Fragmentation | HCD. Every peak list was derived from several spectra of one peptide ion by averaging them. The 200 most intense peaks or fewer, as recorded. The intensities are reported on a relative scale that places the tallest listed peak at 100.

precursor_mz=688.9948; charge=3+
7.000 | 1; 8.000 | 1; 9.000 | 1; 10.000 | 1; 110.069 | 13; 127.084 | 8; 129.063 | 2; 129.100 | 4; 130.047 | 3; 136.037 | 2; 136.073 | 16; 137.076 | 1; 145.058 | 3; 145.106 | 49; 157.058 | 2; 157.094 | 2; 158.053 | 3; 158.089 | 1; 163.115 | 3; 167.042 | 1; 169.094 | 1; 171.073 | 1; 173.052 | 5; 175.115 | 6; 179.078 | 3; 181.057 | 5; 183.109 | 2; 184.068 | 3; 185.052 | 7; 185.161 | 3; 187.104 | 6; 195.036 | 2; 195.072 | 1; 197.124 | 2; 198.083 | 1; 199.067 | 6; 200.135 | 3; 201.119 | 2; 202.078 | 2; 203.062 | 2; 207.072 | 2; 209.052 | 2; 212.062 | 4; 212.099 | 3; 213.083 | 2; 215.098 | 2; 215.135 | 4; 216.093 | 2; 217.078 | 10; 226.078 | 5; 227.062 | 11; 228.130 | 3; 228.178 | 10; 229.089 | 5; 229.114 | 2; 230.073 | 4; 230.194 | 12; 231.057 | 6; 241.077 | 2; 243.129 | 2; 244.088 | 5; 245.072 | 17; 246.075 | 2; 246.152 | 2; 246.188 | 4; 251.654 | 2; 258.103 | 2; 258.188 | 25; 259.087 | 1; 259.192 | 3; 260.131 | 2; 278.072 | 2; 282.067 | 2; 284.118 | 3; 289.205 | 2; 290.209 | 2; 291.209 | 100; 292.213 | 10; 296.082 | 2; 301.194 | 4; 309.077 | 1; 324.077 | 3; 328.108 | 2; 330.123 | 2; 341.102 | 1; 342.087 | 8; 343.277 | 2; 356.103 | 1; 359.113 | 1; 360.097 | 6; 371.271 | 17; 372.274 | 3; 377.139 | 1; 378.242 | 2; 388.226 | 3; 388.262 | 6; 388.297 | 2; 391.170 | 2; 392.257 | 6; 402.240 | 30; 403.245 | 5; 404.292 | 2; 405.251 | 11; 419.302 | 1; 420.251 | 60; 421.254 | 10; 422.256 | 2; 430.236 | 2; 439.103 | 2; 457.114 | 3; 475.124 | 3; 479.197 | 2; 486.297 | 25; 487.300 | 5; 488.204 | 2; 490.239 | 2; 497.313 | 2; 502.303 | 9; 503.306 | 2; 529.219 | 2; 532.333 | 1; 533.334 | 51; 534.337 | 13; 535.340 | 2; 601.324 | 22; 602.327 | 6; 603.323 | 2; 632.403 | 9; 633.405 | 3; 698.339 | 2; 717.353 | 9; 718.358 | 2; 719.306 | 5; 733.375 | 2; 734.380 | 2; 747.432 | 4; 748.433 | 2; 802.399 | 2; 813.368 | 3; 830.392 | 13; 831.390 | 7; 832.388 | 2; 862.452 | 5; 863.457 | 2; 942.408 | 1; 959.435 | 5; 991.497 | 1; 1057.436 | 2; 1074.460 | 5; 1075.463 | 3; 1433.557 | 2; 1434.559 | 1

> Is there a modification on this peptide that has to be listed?
Yes, as follows: an iTRAQ 4-plex tag on the N-terminus and an iTRAQ 4-plex tag on K15.

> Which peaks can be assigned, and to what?
291.209: y1
420.251: y2
533.334: y3
632.403: y4
747.432: y5
862.452: y6
991.497: y7
258.188: b1
371.271: b2
486.297: b3
601.324: b4
830.392: b6
959.435: b7
1074.460: b8
1433.557: b11
402.240: y2-H2O
698.339: b5-H2O
813.368: b6-NH3
942.408: b7-NH3
1057.436: b8-NH3
230.194: a1
343.277: a2
802.399: a6
187.104: int. DV-CO
201.119: int. ID-CO
202.078: int. DN-CO
203.062: int. DD-CO
215.098: int. DV
215.135: int. IE-CO
216.093: int. NE-CO
217.078: int. ED-CO
226.078: int. NE-H2O
227.062: int. ED-H2O
229.114: int. ID
230.073: int. DN
231.057: int. DD
243.129: int. IE
244.088: int. NE
245.072: int. ED
330.123: int. DDV
341.102: int. DNE-H2O
342.087: int. DED-H2O
359.113: int. DNE
360.097: int. DED
475.124: int. DEDD
145.106: whole tag
246.075: int. ED+i
259.192: b1+i
292.213: y1+i
372.274: b2+i
403.245: y2-H2O+i
421.254: y2+i
422.256: y2+2i
487.300: b3+i
534.337: y3+i
535.340: y3+2i
602.327: b4+i
603.323: b4+2i
633.405: y4+i
748.433: y5+i
831.390: b6+i
832.388: b6+2i
863.457: y6+i
1075.463: b8+i
1434.559: b11+i

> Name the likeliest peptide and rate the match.
(+144.10)-IIDDDNEDEDDVIEK(+144.10)
Confidence: 0.99

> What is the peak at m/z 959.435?
The ion at m/z 959.435 is b7, corresponding to the first 7 residues (IIDDDNE), charge 1+.

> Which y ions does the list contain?
y1, y2, y3, y4, y5, y6 and y7.